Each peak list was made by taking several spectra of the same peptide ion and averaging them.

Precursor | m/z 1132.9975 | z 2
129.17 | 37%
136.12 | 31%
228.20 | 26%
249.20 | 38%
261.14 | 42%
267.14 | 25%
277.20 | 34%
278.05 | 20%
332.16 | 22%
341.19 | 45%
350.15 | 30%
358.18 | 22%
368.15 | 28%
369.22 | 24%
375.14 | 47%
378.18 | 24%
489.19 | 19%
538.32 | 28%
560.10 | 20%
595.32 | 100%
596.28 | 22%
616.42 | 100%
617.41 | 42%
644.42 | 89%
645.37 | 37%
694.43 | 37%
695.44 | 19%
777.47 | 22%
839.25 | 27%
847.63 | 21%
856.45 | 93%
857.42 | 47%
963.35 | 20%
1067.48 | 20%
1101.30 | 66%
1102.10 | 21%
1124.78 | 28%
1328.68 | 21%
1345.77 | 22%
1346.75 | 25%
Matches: {"YLTEHPDPNNENM(+15.99)VGYNNK": "very strong"}
Share of listed intensity explained: 56% | Bond coverage: 10 of 18 | Order taken from the database: Y1-L2, E4-H5, P6-D7, P8-N9, N10-M13, N18-K19
Annotation: y1-H2O at 129.17; a2 at 249.20; y2 at 261.14; b2 at 277.20; a3 at 350.15; y3-NH3 at 358.18; y3 at 375.14; b3 at 378.18; b4-H2O at 489.19; y4 at 538.32; y5 at 595.32; y5 M+1 at 596.28; b5 at 644.42; b5 M+1 at 645.37; y6 at 694.43; y6 M+1 at 695.44; b13-H2O^2+ at 777.47; b7 at 856.45; b7 M+1 at 857.42; b9 at 1067.48

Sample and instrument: Taxon: Zea mays. Precursors were fragmented using HCD. MS2 resolution: low (0.5 m/z tolerance).